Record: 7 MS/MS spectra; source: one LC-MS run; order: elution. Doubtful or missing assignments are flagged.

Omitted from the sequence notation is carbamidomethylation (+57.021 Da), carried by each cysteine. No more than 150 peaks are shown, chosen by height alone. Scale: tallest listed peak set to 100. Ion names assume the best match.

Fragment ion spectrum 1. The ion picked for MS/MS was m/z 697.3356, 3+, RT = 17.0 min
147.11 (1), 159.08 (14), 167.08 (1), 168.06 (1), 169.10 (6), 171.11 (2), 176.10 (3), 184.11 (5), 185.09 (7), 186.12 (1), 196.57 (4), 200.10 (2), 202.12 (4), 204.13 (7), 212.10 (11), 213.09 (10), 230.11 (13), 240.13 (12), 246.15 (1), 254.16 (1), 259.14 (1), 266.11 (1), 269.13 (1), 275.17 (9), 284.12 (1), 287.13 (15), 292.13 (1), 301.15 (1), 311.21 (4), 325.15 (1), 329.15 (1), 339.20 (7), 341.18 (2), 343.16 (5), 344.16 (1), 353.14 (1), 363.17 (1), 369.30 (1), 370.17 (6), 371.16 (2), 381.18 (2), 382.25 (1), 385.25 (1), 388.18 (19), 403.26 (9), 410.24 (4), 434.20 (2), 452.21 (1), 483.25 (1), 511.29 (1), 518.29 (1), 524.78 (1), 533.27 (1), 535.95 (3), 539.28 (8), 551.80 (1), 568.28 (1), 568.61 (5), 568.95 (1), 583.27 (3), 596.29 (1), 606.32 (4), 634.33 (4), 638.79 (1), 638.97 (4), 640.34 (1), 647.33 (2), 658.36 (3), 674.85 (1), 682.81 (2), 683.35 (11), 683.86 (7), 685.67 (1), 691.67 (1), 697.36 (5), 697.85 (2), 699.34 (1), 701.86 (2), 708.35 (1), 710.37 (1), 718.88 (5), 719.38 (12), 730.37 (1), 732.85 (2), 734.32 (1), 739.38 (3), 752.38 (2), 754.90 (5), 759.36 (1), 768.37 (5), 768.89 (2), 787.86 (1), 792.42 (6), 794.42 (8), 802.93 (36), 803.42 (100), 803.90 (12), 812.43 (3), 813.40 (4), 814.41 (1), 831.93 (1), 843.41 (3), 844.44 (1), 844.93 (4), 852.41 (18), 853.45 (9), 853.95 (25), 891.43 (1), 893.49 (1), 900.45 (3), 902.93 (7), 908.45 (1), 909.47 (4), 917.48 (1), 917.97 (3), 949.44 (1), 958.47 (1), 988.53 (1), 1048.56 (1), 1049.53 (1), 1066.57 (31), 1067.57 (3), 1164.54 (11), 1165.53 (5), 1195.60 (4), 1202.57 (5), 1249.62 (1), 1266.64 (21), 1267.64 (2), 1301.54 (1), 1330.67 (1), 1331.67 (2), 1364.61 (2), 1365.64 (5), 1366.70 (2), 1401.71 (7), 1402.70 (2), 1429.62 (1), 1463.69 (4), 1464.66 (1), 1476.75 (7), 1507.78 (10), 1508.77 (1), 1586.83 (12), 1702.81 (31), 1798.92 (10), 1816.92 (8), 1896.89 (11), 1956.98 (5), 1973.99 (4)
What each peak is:
y1+	147.11
b2+	159.08
y2-H2O+	186.12
y2+	204.13
internal-PAA	240.13
a3+	259.14
b3-H2O+	269.13
y3+	275.17
b3+	287.13
internal-AQT	301.15
internal-PAAV	339.20
internal-TPAA	341.18
b4-H2O+	370.17
b4-NH3+	371.16
y4-H2O+	385.25
b4+	388.18
y4+	403.26
internal-PAAVA	410.24
y5+	518.29
internal-PAAVAE	539.28
y12++	682.81
parent-NH3+++	691.67
y14-H3PO4++	718.88
y16-H3PO4++	802.93
y8-H3PO4+	813.40
y8-H3PO4+ M+1	814.41
y17-H3PO4++	853.45
b10-H2O+	908.45
y18-H3PO4++	917.48
y10-H3PO4+	1066.57
y10-H3PO4+ M+1	1067.57
y10+	1164.54
y11-H3PO4+	1195.60
y12-H3PO4+	1266.64
y12-H3PO4+ M+1	1267.64
y12+	1364.61
y13+	1463.69
y15-H3PO4+	1507.78
y16+	1702.81
Proposed peptide: SAQTPAAVAEPRPS[Phospho]EDKAGK
Confidence: fairly confident, 95%
PTMs: phosphorylation on S14 | Backbone bonds with an ion: 11 of 19 | Order not shown by the fragments: S1-A2, P5-A7, A9-E10, P11-E15

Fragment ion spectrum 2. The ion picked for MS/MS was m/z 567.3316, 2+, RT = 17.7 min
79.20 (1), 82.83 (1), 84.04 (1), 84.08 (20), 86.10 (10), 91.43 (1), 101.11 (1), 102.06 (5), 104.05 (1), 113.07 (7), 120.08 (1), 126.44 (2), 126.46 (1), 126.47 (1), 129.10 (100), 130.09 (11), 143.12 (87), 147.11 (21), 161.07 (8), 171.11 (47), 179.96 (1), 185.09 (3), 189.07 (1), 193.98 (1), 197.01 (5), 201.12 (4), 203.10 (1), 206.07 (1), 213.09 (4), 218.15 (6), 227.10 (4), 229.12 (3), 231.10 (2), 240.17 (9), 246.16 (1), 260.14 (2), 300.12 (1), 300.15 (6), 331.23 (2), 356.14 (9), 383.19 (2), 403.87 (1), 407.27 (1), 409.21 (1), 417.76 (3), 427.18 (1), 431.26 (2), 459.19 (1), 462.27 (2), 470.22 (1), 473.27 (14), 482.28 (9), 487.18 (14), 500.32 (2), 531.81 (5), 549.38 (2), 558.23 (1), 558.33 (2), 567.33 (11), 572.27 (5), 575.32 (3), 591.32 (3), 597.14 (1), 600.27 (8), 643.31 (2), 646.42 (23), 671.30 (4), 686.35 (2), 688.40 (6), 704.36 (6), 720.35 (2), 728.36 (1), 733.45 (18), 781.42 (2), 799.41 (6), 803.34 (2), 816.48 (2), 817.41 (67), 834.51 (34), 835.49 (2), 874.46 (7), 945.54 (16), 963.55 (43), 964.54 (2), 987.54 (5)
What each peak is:
imm. E-H2O	84.04
imm. K-NH3	84.08
imm. L/I	86.10
imm. K	101.11
imm. E	102.06
imm. F	120.08
y1-H2O+	129.10
y1-NH3+	130.09
a2+	143.12
y1+	147.11
b2+	171.11
internal-SP	185.09
internal-VE-CO	201.12
internal-ET-CO	203.10
internal-ET-H2O	213.09
internal-VE	229.12
internal-ET	231.10
internal-PK[Methyl]	240.17
b3+	300.15
b4-H2O+	383.19
y3+	407.27
y7++	417.76
b5-H2O+	470.22
y8-H2O++	473.27
y8++	482.28
internal-PK[Methyl]FI	500.32
y9++	531.81
y4+	549.38
parent-H2O++	558.33
parent++	567.33
y5+	646.42
y6+	733.45
y7+	834.51
b8+	874.46
y8-H2O+	945.54
y8+	963.55
b9+	987.54
Proposed peptide: AVETSPK[Methyl]FIK
Confidence: fairly confident, 90%
PTMs: methylation on K7 | Backbone bonds with an ion: 9 of 9 | Order not shown by the fragments: none

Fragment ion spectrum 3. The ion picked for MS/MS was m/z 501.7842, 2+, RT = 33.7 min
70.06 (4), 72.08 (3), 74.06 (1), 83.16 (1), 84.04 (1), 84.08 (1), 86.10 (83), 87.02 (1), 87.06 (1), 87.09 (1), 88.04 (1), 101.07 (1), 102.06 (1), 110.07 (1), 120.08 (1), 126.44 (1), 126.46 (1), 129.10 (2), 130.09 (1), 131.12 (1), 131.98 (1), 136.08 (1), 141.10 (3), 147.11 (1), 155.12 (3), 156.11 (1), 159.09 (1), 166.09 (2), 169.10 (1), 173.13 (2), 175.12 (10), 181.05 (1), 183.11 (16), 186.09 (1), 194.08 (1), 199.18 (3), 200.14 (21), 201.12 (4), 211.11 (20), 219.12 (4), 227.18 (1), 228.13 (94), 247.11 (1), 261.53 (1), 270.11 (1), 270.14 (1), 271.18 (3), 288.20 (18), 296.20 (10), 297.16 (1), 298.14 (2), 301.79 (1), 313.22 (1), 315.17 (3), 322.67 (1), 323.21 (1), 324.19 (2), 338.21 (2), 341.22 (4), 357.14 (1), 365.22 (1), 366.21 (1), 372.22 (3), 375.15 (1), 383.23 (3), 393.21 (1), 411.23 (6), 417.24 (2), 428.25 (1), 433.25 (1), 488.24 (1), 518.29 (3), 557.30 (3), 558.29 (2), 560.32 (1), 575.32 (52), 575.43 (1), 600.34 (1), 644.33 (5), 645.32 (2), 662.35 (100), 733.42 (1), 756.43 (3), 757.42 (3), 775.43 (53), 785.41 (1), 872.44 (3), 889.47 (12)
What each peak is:
imm. T	74.06
imm. E-H2O	84.04
imm. L/I	86.10
imm. N	87.06
imm. E	102.06
internal-IS-CO	173.13
y1+	175.12
internal-IS-H2O	183.11
a2+	200.14
internal-IS	201.12
b2-NH3+	211.11
b2+	228.13
y2-NH3+	271.18
y2+	288.20
internal-NIS-H2O	297.16
a3+	313.22
internal-NIS	315.17
y6-H2O++	322.67
b3-H2O+	323.21
b3-NH3+	324.19
b3+	341.22
internal-SGTE	375.15
b4-NH3+	411.23
y3+	417.24
b4+	428.25
y4+	518.29
y5-H2O+	557.30
y5-NH3+	558.29
y5+	575.32
y6-H2O+	644.33
y6-NH3+	645.32
y6+	662.35
y7-H2O+	757.42
y7+	775.43
y8+	889.47
Proposed peptide: LNISGTELR
Confidence: confident, 99%
PTMs: none | Backbone bonds with an ion: 8 of 8 | Order not shown by the fragments: none

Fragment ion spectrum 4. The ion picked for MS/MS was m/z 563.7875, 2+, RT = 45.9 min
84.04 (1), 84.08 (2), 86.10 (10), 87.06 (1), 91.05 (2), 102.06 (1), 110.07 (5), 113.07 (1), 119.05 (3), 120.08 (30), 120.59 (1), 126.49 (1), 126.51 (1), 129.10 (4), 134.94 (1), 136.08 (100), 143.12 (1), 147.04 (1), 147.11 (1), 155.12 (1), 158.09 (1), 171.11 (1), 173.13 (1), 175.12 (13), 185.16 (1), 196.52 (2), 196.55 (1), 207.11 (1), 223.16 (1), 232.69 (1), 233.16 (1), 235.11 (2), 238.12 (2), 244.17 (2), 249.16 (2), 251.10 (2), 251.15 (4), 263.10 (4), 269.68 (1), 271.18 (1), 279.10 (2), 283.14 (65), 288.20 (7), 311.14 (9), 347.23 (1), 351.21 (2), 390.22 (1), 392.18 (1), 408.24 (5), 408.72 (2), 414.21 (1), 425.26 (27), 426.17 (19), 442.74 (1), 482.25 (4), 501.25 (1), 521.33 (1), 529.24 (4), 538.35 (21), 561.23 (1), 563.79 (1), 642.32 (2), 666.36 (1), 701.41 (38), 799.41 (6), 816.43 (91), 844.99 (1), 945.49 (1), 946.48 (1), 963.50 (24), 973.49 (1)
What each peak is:
imm. L/I	86.10
imm. H	110.07
imm. F	120.08
imm. Y	136.08
y1-NH3+	158.09
y1+	175.12
internal-IH-CO	223.16
internal-FD-CO	235.11
internal-DY-CO	251.10
internal-IH	251.15
internal-FD	263.10
y4++	269.68
y2-NH3+	271.18
internal-DY	279.10
a2+	283.14
y2+	288.20
b2+	311.14
y5++	351.21
internal-DYI	392.18
y3-NH3+	408.24
y6++	408.72
internal-YIH	414.21
y3+	425.26
b3+	426.17
y7++	482.25
internal-DYIH	529.24
y4+	538.35
parent++	563.79
y5+	701.41
y6-NH3+	799.41
y6+	816.43
y7-H2O+	945.49
y7-NH3+	946.48
y7+	963.50
Proposed peptide: YFDYIHIR
Confidence: confident, 99%
PTMs: none | Backbone bonds with an ion: 7 of 7 | Order not shown by the fragments: none

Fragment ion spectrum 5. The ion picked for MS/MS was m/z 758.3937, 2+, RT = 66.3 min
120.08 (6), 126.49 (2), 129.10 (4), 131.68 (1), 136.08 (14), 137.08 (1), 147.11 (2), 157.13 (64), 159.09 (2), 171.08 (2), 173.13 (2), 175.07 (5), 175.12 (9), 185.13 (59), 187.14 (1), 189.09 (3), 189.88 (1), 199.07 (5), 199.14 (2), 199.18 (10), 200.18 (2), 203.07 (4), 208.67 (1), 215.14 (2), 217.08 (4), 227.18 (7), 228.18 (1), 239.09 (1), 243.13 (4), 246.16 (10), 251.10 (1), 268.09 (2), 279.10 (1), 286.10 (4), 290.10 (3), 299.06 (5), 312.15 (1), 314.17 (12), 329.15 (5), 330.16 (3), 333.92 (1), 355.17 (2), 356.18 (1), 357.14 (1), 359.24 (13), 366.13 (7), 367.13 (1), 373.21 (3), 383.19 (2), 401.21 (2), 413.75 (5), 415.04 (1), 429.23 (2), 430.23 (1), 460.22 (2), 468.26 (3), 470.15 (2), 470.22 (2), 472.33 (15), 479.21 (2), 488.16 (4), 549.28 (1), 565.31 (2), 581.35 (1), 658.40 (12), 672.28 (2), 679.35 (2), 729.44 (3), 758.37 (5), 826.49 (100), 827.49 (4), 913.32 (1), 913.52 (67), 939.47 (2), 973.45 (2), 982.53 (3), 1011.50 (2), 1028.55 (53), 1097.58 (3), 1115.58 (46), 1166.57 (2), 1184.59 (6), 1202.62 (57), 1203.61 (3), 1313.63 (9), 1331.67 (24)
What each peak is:
a2+	157.13
imm. W	159.09
internal-SS	175.07
y1+	175.12
b2+	185.13
internal-ES-CO	189.09
internal-ES-H2O	199.07
internal-LL-CO	199.18
internal-LL-CO M+1	200.18
internal-SN[Deamidated]	203.07
internal-LE-CO	215.14
internal-ES	217.08
internal-LL	227.18
internal-LL M+1	228.18
internal-LE	243.13
y2+	246.16
internal-SSN[Deamidated]	290.10
b3+	314.17
internal-PAW	355.17
y3+	359.24
a4+	373.21
b4-H2O+	383.19
b4+	401.21
y7++	413.75
internal-PAWL	468.26
y4+	472.33
y5+	658.40
b7-H2O+	672.28
y6+	729.44
y7+	826.49
y8+	913.52
y9+	1028.55
y10-H2O+	1097.58
y10+	1115.58
y11-H2O+	1184.59
y11+	1202.62
y11+ M+1	1203.61
y12+	1331.67
Proposed peptide: ALESSN[Deamidated]SPAWLLAR
Confidence: confident, 99%
PTMs: deamidation on N6 | Backbone bonds with an ion: 12 of 13 | Order not shown by the fragments: A1-L2

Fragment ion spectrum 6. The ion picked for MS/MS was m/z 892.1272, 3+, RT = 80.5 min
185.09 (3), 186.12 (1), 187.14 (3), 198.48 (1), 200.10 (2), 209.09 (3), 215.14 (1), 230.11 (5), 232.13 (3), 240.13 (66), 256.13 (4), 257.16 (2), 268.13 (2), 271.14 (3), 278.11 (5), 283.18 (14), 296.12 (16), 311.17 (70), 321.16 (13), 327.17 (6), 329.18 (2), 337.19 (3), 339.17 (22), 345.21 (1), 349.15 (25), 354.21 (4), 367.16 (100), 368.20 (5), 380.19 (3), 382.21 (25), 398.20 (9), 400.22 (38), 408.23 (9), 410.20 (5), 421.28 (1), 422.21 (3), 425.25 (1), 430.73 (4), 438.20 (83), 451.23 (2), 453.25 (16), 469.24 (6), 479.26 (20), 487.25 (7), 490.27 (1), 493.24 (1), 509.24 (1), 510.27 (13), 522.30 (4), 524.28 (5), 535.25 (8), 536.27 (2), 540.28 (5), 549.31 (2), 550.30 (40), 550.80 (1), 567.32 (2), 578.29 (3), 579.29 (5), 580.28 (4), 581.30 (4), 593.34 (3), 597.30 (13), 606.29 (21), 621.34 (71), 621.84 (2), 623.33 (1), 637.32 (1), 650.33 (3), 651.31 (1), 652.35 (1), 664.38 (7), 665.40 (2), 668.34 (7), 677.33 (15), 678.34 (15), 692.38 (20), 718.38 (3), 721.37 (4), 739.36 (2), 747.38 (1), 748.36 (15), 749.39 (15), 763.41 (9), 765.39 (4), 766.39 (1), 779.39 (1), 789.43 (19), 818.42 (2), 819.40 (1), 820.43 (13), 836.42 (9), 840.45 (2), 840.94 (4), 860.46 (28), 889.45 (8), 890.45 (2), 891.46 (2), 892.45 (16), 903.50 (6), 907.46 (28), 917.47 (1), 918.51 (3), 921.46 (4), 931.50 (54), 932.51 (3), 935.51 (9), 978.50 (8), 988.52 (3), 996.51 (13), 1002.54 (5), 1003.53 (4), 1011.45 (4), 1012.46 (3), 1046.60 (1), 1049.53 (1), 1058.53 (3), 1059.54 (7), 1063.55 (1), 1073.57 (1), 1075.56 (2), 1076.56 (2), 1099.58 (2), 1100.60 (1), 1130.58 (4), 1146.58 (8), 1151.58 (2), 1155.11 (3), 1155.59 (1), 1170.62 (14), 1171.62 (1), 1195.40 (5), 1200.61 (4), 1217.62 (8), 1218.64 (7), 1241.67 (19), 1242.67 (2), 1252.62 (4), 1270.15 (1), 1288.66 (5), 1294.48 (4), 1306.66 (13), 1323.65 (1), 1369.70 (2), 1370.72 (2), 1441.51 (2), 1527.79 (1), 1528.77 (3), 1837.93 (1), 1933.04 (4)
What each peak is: no ion series assigned
Proposed peptide: no peptide assigned

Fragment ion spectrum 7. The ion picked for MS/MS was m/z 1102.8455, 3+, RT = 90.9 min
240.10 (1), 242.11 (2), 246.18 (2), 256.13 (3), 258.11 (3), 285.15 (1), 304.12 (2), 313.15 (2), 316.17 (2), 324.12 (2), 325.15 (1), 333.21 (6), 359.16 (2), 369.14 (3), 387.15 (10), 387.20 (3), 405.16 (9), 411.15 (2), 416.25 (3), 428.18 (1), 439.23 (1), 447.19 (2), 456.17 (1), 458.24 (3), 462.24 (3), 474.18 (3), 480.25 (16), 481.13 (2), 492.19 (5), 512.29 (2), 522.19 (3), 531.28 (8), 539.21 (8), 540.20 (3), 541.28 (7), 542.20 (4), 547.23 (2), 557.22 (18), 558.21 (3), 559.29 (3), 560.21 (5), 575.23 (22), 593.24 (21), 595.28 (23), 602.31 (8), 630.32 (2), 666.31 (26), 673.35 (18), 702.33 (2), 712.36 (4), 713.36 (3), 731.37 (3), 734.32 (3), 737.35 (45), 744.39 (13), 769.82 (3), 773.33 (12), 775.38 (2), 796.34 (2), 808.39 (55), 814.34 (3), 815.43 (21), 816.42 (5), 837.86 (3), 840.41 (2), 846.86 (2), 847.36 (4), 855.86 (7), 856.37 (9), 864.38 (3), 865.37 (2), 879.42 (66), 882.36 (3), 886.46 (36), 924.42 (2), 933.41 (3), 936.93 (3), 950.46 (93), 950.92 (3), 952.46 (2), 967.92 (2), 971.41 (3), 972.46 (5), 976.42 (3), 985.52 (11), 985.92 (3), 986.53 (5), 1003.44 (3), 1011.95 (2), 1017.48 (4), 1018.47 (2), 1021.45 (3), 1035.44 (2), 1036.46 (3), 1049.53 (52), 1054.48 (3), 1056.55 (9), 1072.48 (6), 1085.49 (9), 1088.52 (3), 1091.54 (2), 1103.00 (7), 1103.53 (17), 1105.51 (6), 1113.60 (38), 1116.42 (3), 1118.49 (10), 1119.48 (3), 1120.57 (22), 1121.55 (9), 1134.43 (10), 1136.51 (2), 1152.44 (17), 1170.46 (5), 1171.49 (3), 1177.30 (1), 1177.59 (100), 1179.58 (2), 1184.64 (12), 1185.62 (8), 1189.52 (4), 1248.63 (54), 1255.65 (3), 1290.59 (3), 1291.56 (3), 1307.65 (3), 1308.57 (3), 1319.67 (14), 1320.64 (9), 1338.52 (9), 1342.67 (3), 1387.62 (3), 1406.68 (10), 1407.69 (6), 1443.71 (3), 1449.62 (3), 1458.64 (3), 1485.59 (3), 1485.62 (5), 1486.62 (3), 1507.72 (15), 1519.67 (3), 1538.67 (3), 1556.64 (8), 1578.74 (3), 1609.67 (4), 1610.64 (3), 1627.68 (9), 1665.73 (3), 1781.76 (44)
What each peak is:
y2+	246.18
b3-H2O+	258.11
internal-AAAA	285.15
internal-SES	304.12
internal-PAF	316.17
y6-NH3++	325.15
y3+	333.21
b4-H2O+	387.15
internal-PAFA	387.20
b4+	405.16
y4-CH4SO+	416.25
internal-PAFAA	458.24
y4-H2O+	462.24
b5-H2O+	474.18
y4+	480.25
b5+	492.19
y5-CH4SO+	531.28
internal-PAFAAT	559.29
b6-H2O+	575.23
b6+	593.24
y5+	595.28
y6-CH4SO+	602.31
y6+	666.31
y7-CH4SO+	673.35
y7+	737.35
y8-CH4SO+	744.39
b8-H3PO4+	773.33
y8+	808.39
y9-CH4SO+	815.43
y19++	840.41
y9+	879.42
y10-CH4SO+	886.46
y10+	950.46
y11+	1049.53
b11-H3PO4+	1072.48
y12+	1120.57
b11-H2O+	1152.44
b11+	1170.46
y13+	1177.59
y14+	1248.63
y15+	1319.67
b13+	1338.52
b14-H3PO4+	1387.62
y16+	1406.68
y16+ M+1	1407.69
b14+	1485.62
b14+ M+1	1486.62
y17+	1507.72
b15-H2O+	1538.67
b15+	1556.64
b16-H2O+	1609.67
b16+	1627.68
b18-H2O+	1781.76
Proposed peptide: STSESTPT[Phospho]PTTPAFAATATSAAGAVAAAAADM[Oxidation]SVK
Confidence: leaning, 65%
Other contenders: STSESTPTPTT[Phospho]PAFAATATSAAGAVAAAAADM[Oxidation]SVK [doubtful, 20%]; STSESTPTPT[Phospho]TPAFAATATSAAGAVAAAAADM[Oxidation]SVK [doubtful, 10%]
Localization is not certain.

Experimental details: Sample: Sordaria macrospora. Proteolytic enzyme: trypsin.